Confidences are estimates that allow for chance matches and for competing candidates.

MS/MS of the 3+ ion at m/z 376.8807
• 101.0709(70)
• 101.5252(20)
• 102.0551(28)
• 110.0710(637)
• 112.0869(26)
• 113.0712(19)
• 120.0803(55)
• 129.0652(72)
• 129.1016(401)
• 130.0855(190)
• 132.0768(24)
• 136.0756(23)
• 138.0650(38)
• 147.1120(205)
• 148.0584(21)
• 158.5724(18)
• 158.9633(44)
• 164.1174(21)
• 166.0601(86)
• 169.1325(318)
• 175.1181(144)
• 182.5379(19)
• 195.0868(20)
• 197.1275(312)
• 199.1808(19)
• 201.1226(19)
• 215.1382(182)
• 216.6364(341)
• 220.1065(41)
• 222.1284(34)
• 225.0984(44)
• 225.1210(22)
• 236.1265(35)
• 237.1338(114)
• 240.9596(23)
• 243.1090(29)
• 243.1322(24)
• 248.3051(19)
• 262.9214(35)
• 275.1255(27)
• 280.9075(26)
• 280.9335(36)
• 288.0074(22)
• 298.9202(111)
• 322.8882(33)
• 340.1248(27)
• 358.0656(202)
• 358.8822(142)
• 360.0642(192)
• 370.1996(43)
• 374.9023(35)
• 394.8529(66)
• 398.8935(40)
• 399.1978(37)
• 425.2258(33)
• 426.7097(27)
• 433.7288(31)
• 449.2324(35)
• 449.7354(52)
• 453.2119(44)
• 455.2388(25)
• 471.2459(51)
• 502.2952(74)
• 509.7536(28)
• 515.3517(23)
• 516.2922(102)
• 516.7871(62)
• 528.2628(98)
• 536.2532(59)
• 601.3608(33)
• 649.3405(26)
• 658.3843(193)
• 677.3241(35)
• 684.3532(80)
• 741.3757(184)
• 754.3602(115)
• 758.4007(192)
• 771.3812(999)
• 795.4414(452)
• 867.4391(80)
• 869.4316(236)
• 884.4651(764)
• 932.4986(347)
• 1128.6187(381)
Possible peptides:
1. PVHHGVNQLK 99%
Monoisotopic mass: 1127.6200 Da; Precursor error: +0.3 ppm; Bonds covered: 9 of 9; Protein: Large ribosomal subunit protein eL15 (RPL15, P61313); Location: 84-93; Organism: Homo sapiens; Observed mass: 1127.620 Da; Residues the ladder does not order: none
Fragment ions: 147.1120 (y1), 502.2952 (y4), 601.3608 (y5), 658.3843 (y6), 795.4414 (y7), 932.4986 (y8), 516.2922 (y9++), 197.1275 (b2), 471.2459 (b4), 236.1265 (b4++), 528.2628 (b5), 741.3757 (b7), 869.4316 (b8), 129.1016 (y1-H2O), 130.0855 (y1-NH3), 426.7097 (b8-NH3++), 169.1325 (a2), 1128.6187 (p), 399.1978 (internal GVNQ), 101.0709 (Q immonium), 110.0710 (H immonium)

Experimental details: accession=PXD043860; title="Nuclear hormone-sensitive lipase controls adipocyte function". The biological source of the sample is Homo sapiens. Protease used: trypsin. MS used: Q Exactive. Charge deconvolution was applied to those fragments whose charge was readable.